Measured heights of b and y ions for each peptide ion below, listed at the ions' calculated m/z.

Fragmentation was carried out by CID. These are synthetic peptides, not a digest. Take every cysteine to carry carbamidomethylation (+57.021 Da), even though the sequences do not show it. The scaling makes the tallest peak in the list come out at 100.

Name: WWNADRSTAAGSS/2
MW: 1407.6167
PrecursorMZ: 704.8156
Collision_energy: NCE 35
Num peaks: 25
321.140 31 y4
373.166 6 b2
392.178 2 y5
461.715 8 y10++
487.209 5 b3
493.225 2 y6
509.230 1 b8++
518.736 2 y11++
544.749 32 b9++
558.246 7 b4
580.257 6 y7
608.778 46 b11++
611.776 3 y12++
652.294 100 b12++
673.273 6 b5
736.358 3 y8
829.374 3 b6
851.385 4 y9
916.406 2 b7
922.422 5 y10
1017.454 6 b8
1036.465 16 y11
1088.491 70 b9
1159.528 10 b10
1216.549 10 b11

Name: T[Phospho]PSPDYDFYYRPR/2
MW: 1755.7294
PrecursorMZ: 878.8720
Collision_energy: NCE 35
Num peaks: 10
578.186 1 b5
590.283 6 y8++
647.796 1 y9++
696.323 12 y10++
739.839 65 y11++
741.249 1 b6
788.365 100 y12++
856.276 3 b7
901.468 6 y6
1179.558 4 y8

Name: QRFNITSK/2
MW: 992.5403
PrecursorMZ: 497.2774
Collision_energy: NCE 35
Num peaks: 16
147.113 12 y1
234.145 71 y2
285.167 12 b2
335.193 53 y3
380.709 12 b6++
424.225 18 b7++
432.235 24 b3
433.248 12 y7++
448.277 24 y4
546.278 24 b4
562.320 6 y5
659.362 76 b5
709.388 24 y6
760.410 100 b6
847.442 65 b7
865.489 24 y7

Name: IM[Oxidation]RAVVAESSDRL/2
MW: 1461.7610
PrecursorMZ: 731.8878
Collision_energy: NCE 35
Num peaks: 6
288.203 50 y2
577.294 50 y5
675.346 100 y12++
686.402 25 b6
886.482 25 b8
1175.573 50 b11

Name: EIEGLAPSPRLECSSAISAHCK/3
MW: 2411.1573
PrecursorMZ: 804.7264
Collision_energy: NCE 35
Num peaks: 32
307.143 1 y2
372.177 1 b3
429.198 2 b4
515.240 2 y4
542.282 4 b5
560.747 2 y10++
582.325 2 b11++
602.271 5 y5
613.319 6 b6
625.269 1 y11++
646.846 2 b12++
710.372 2 b7
715.356 14 y6
759.861 7 y13++
770.377 2 b14++
786.393 30 y7
797.404 1 b8
849.412 2 b16++
851.904 2 y15++
873.425 2 y8
894.457 2 b9
900.430 100 y16++
905.954 1 b17++
935.949 56 y17++
949.470 4 b18++
960.457 1 y9
984.988 2 b19++
992.491 6 y18++
1021.001 16 y19++
1053.518 2 b20++
1085.523 21 y20++
1133.533 3 b21++

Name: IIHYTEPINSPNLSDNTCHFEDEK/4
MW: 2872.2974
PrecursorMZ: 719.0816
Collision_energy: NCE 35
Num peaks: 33
276.155 5 y2
364.234 3 b3
427.724 30 b7++
484.266 26 b8++
520.225 1 y4
527.298 3 b4
533.219 2 y8++
541.287 6 b9++
569.242 34 y14+++
584.803 24 b10++
590.240 3 y9++
598.253 13 y15+++
628.345 2 b5
633.330 2 b11++
636.267 13 y16+++
647.754 2 y10++
691.270 10 y11++
706.313 24 y18+++
746.893 2 b13++
747.812 5 y12++
757.388 17 b6
804.833 6 y13++
853.360 79 y14++
854.441 35 b7
896.876 30 y15++
920.745 2 y23+++
953.897 100 y16++
955.468 12 b17++
967.525 16 b8
1010.439 2 y17++
1058.966 2 y18++
1081.568 5 b9
1168.600 5 b10